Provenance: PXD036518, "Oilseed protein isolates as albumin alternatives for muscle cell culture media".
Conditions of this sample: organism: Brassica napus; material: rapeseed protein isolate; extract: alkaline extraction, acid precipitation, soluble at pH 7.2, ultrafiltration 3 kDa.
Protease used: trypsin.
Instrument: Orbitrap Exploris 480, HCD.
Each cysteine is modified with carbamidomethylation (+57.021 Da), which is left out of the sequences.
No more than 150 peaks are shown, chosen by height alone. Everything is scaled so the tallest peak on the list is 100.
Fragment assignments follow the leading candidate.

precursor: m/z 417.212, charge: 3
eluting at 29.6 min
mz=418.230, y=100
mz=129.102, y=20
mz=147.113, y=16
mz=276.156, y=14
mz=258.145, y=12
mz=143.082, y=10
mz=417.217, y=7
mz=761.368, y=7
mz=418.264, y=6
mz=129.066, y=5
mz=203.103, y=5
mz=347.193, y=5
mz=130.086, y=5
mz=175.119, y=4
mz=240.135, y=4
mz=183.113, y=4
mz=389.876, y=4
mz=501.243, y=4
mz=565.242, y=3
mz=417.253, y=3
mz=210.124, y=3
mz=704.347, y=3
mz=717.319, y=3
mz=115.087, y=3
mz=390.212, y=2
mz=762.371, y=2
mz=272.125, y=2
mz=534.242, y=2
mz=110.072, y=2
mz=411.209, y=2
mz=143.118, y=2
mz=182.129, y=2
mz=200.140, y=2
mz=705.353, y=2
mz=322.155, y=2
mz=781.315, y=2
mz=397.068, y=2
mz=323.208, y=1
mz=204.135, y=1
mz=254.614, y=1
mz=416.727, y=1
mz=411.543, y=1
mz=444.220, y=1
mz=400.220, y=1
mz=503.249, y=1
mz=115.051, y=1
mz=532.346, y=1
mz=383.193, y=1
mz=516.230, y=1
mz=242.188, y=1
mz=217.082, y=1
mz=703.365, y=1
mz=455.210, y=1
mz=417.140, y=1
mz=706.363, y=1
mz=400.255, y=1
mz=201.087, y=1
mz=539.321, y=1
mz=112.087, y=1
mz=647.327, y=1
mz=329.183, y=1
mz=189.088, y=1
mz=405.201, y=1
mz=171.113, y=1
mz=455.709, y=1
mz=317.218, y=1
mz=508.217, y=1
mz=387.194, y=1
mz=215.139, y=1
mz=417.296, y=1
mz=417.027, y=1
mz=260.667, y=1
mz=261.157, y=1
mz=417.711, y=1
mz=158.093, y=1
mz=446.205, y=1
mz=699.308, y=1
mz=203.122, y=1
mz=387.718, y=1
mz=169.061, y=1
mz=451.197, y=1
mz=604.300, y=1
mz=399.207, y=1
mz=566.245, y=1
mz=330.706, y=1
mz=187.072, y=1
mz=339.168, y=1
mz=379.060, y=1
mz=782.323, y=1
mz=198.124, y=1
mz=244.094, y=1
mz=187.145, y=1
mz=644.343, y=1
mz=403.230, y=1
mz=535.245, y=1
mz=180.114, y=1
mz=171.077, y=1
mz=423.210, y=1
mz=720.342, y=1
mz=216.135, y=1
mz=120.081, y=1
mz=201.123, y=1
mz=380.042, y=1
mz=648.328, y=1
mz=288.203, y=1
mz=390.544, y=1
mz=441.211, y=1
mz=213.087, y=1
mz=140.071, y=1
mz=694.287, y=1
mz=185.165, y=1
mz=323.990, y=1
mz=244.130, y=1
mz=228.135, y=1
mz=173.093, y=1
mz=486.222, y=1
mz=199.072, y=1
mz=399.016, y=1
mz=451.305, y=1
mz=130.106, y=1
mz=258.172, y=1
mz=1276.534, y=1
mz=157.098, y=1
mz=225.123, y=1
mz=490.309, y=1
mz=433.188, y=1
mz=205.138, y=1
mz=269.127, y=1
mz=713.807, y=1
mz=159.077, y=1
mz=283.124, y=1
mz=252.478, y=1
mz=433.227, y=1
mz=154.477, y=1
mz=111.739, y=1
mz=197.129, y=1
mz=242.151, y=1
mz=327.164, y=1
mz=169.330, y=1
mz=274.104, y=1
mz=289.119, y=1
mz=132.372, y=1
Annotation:
m/z 175.119: y(1) +R
m/z 322.155: y(2) +M(ox)
m/z 451.197: y(3) +E
m/z 508.217: y(4) +G
m/z 254.614: y(4)++
m/z 565.242: y(5) +G
m/z 283.124: y(5)++
m/z 694.287: y(6) +E
m/z 781.315: y(7) +S
m/z 455.210: y(8)++ +K
m/z 228.135: b(2) +QV
m/z 400.220: b(8)++
m/z 158.093: y(1)-NH3
m/z 433.188: y(3)-H2O
m/z 444.220: y(4)-CH4SO
m/z 501.243: y(5)-CH4SO
m/z 717.319: y(7)-CH4SO
m/z 423.210: y(8)-CH4SO++
m/z 446.205: y(8)-H2O++
m/z 210.124: b(2)-H2O
m/z 323.208: b(3)-H2O
m/z 451.305: b(4)-H2O
m/z 539.321: b(5)-NH3
m/z 200.140: a(2)
m/z 411.209: precursor-H2O+++
m/z 112.087: immonium R-NH3
m/z 411.543: precursor-H2O+++ M+1
m/z 455.709: y(8)++ M+1
m/z 566.245: y(5) M+1
m/z 782.323: y(7) M+1
Likeliest peptide: QVIKSEGGEM(ox)R
Conf.: high
Lower-ranked matches: n/a
Elemental formula: C50H88N16O19S
Neutral mass: 1248.614 Da
Residues whose order the peaks leave open: Q1-V2
Probably co-isolated: AGGLEEEK [z=2] - b(2) 129.066, y(1) 147.113, y(2) 276.156, y(3) 405.201, y(4) 534.242, y(5) 647.327, y(6) 704.347, y(7) 761.368